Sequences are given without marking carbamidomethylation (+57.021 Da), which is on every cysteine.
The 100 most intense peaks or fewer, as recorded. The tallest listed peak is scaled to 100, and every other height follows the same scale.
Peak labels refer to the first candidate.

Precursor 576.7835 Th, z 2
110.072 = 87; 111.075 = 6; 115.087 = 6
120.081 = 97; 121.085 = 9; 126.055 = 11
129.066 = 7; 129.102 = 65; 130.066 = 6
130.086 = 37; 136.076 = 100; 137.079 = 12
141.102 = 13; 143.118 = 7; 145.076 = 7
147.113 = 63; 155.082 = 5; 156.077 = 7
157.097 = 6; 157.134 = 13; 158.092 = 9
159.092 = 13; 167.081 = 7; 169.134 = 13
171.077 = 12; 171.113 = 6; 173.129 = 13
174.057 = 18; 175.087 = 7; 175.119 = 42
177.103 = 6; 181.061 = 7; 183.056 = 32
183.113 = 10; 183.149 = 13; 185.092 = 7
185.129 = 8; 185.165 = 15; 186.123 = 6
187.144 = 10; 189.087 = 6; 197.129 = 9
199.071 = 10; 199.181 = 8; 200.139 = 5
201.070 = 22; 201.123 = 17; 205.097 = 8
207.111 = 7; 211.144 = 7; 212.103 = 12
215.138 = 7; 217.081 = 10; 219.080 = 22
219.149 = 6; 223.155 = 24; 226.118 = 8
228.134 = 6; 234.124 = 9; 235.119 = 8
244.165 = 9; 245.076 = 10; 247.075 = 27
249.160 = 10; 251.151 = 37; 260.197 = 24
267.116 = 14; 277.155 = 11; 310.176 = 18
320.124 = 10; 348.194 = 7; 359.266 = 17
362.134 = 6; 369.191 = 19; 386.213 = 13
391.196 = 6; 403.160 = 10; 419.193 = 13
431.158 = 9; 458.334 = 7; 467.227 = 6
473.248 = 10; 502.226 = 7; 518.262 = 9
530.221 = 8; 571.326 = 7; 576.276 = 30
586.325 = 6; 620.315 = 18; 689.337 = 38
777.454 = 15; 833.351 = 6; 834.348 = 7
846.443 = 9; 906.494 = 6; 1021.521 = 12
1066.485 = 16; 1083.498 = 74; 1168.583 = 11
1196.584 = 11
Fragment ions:
y1: 147.113
y2: 260.197
y3: 359.266
y4: 458.334
y7: 777.454
y8: 906.494
y9: 1021.521
b2: 247.075
y1-H2O: 129.102
y1-NH3: 130.086
a2: 219.080
int DGF: 320.124
int DGFV: 419.193
imm(F): 120.081
imm(F) 13C: 121.085
Proposed peptides:
1) MDEDGFVVIK (confidence 99%)
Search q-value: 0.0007
Neutral mass: 1151.552 Da
Stretches of unproven order: D4-F6

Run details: Organisms in this study: Spodoptera frugiperda and Trichoplusia ni. The sample: strain: Sf21; material: cells; extract: tryptic peptides, high pH reversed-phase prefractionated; method: MaxQuant Andromeda peak list, HCD FTMS. The proteins were cleaved with trypsin. These are deconvoluted peaks, so an ion of higher charge, the precursor included, can appear at its 1+ m/z.